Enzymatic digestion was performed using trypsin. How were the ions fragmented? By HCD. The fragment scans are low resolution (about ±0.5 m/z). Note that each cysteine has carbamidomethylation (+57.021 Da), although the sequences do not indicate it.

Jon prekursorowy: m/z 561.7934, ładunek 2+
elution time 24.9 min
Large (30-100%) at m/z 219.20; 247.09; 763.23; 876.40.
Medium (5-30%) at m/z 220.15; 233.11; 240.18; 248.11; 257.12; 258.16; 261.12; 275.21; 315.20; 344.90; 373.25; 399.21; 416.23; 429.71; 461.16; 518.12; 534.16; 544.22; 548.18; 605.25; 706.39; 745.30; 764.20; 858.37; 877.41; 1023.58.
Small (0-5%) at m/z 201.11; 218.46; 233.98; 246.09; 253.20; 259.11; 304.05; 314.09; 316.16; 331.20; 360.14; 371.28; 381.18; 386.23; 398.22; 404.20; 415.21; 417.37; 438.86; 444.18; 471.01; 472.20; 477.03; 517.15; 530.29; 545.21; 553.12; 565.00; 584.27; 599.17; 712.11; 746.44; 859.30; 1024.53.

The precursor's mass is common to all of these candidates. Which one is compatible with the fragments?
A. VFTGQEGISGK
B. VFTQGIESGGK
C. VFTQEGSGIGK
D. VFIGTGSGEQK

Option D: VFIGTGSGEQK.

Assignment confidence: very strong, 99%
Labelled peaks: a2 (219.20), b2 (247.09), y2-H2O (257.12), y2-NH3 (258.16), y2 (275.21), b3 (360.14), y8-H2O++ (373.25), y3-H2O (386.23), b4-H2O (399.21), y3 (404.20), y9-H2O++ (429.71), y4-NH3 (444.18), y4 (461.16), b5 (518.12), y5-H2O (530.29), y5 (548.18), y6 (605.25), y7 (706.39), y8-H2O (745.30), y8-H2O isotope (746.44), y8 (763.23), y8 isotope (764.20), y9-H2O (858.37), y9 (876.40), y9 isotope (877.41), y10 (1023.58), y10 isotope (1024.53)